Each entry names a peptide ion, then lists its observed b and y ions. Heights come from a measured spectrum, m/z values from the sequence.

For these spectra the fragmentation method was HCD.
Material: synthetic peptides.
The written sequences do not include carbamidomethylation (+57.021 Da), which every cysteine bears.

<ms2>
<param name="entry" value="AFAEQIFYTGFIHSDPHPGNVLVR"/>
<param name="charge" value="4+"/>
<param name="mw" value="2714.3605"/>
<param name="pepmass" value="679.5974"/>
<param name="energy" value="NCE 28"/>
<mz>175.119 219.113 290.150 377.732 387.271 419.193 443.234 446.262 494.788 529.951 547.251 552.301 582.641 595.817 636.995 660.335 664.347 686.018 720.889 723.713 754.457 766.399 794.423 807.404 809.413 822.934 833.092 864.407 873.458 954.989 970.467 988.569 1028.524 1085.066</mz>
<intensity>23 274 119 75 8 56 25 46 999 8 50 7 21 16 46 60 79 119 25 69 402 41 23 23 34 84 67 22 118 107 12 67 141 43</intensity>
<label>"y1+" "b2+" "b3+" "y7++" "y3+" "b4+" "y12+++" "y8++" "y9++" "y14+++" "b5+" "y10++" "y16+++" "y11++" "y17+++" "b6+" "y12++" "y18+++" "y13++" "y19+++" "y7+" "y20+++" "y14++" "b7+" "y21+++" "y15++" "y22+++" "b15++" "y16++" "y17++" "b8+" "y9+" "y18++" "y19++"</label>
</ms2>

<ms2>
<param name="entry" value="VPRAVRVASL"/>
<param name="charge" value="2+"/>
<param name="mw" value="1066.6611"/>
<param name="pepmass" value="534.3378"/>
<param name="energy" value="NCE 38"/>
<mz>132.102 197.128 219.134 340.222 353.230 425.275 436.277 468.791 484.804 523.335 545.341 644.409 715.446</mz>
<intensity>816 120 609 554 250 182 198 462 766 108 169 251 999</intensity>
<label>"y1+" "b2+" "y2+" "b6++" "b3+" "b8++" "y8++" "b9++" "y9++" "b5+" "y5+" "y6+" "y7+"</label>
</ms2>

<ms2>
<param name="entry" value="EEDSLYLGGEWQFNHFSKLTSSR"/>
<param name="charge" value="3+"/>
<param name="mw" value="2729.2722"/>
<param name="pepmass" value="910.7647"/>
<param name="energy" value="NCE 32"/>
<mz>175.119 259.092 262.151 349.183 374.119 450.231 461.151 563.315 574.235 662.344 691.410 726.373 778.442 819.413 883.934 912.445 925.510 940.956 997.498 1062.569 1079.029 1135.571 1176.612 1179.087 1236.601 1323.680 1451.739</mz>
<intensity>110 112 49 102 107 189 57 150 75 76 80 67 245 276 42 210 225 999 632 223 556 121 231 77 61 181 97</intensity>
<label>"y1+" "b2+" "y2+" "y3+" "b3+" "y4+" "b4+" "y5+" "b5+" "y11++" "y6+" "y12++" "y7+" "y13++" "y14++" "y15++" "y8+" "y16++" "y17++" "y9+" "y18++" "y19++" "y10+" "y20++" "y21++" "y11+" "y12+"</label>
</ms2>

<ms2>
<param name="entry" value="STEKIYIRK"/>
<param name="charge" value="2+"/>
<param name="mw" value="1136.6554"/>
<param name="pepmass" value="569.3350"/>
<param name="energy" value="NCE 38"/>
<mz>147.113 189.087 303.214 416.298 579.361 692.445 820.540 949.583</mz>
<intensity>420 144 92 167 719 999 418 379</intensity>
<label>"y1+" "b2+" "y2+" "y3+" "y4+" "y5+" "y6+" "y7+"</label>
</ms2>

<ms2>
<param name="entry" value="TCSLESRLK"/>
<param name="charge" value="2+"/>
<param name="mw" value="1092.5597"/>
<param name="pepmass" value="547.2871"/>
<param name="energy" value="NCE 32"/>
<mz>147.113 260.197 262.086 349.118 373.232 416.298 416.748 417.692 462.202 474.234 496.763 503.330 591.244 632.373 745.457 832.489 834.377 947.461 992.519</mz>
<intensity>58 18 311 96 8 25 44 17 8 10 261 225 8 282 250 999 32 26 37</intensity>
<label>"y1+" "y2+" "b2+" "b3+" "y6++" "y3+" "y7++" "b7++" "b4+" "b8++" "y8++" "y4+" "b5+" "y5+" "y6+" "y7+" "b7+" "b8+" "y8+"</label>
</ms2>

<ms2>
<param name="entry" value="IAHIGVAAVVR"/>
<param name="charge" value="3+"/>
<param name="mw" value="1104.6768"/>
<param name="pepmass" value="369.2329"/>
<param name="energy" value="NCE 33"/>
<mz>175.119 185.128 187.132 222.650 246.650 258.169 274.187 322.187 331.703 373.256 435.271 444.293 461.285 492.293 496.804 515.330 591.361 614.398 662.398 671.420 733.436 784.504</mz>
<intensity>513 46 45 30 30 30 659 572 7 956 113 999 42 371 23 530 284 19 143 152 41 104</intensity>
<label>"y1+" "b2+" "y3++" "y4++" "b5++" "y5++" "y2+" "b3+" "b7++" "y3+" "b4+" "y4+" "y9++" "b5+" "y10++" "y5+" "b6+" "y6+" "b7+" "y7+" "b8+" "y8+"</label>
</ms2>